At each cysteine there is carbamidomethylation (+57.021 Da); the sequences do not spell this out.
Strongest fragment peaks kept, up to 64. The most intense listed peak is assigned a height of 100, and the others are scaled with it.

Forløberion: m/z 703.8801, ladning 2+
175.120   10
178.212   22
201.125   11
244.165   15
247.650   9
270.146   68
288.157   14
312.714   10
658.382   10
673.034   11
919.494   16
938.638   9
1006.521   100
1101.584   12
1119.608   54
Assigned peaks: 244.17 (y2+), 658.38 (y6+), 919.49 (y8+), 1006.52 (y9+), 1119.61 (y10+), 288.16 (b3+), 1101.58 (y10-H2O+), 270.15 (b3-H2O+), 201.13 (int SI)
Possible peptides:
#1 SSILSFNVDSLPK (90%)
PTMs: none
Calculated monoisotopic mass: 1405.7453 Da
Precursor mass error: +0.2 ppm
Intensity explained: 81%
Bond coverage: 5 of 12
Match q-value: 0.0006
Observed mass: 1405.746 Da

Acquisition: Species listed for the study: Spodoptera frugiperda and Trichoplusia ni. Sample conditions: strain: High Five; material: cells; extract: tryptic peptides, high pH reversed-phase prefractionated; method: MaxQuant Andromeda peak list, HCD FTMS. The peptides result from digestion with trypsin. Peaks come from MaxQuant's processed lists, in which most multiply charged fragments are given as 1+.